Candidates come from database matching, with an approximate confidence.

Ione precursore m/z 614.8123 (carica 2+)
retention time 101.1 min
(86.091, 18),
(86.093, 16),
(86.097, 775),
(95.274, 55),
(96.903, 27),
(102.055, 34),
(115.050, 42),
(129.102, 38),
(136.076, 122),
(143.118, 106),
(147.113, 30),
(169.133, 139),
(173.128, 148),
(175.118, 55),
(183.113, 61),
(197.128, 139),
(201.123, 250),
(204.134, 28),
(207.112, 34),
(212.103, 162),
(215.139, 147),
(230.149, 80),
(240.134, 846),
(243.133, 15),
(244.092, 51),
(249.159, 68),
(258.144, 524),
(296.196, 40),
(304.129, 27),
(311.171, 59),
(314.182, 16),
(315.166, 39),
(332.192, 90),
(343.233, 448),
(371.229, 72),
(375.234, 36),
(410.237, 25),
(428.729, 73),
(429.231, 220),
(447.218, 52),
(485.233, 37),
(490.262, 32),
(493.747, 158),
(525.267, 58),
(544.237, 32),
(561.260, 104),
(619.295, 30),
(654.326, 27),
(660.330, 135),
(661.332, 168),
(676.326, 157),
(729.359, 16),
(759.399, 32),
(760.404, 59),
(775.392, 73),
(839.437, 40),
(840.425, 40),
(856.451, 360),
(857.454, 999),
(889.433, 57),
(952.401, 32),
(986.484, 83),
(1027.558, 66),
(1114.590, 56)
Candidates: {"EIPNVGEDSLR": 0.99}
Matched intensity: 21%
Bond coverage: 7 of 10
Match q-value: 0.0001
Neutral mass: 1227.610 Da
Order taken from the database: E1-I2, G6-E7, S9-L10
Peak identities: 86.097 Imm-L/I | 493.747 y9 2+ | 676.326 y6 | 215.139 a2 | 986.484 y9 | 775.392 y7 | 311.171 internal PNV | 889.433 y8 | 175.118 y1 | 485.233 y9-NH3 2+ | 375.234 y3 | 102.055 a1 | 490.262 y4 | 243.133 b2
Apparently also in the isolation window: ISGLPVVNDQGK [z=2] - 147.113 y1 | 201.123 b2 | 204.134 y2 | 258.144 b3 | 332.192 y3 | 371.229 b4 | 447.218 y4 | 561.260 y5 | 660.330 y6 | 759.399 y7 | 856.451 y8

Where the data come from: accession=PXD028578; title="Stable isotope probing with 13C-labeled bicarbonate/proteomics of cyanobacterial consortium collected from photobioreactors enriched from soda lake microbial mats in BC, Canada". Sample conditions: organism: cyanobacterial consortium (Candidatus Phormidium alkaliphilum with heterotrophic bacteria); material: cell pellet; treatment: 13C-bicarbonate (2% 13C); setting: stirred photobioreactor, 16:8 h light:dark. Protein digestion was performed with trypsin. The mass spectrometer used was Q Exactive, with HCD as the fragmentation method.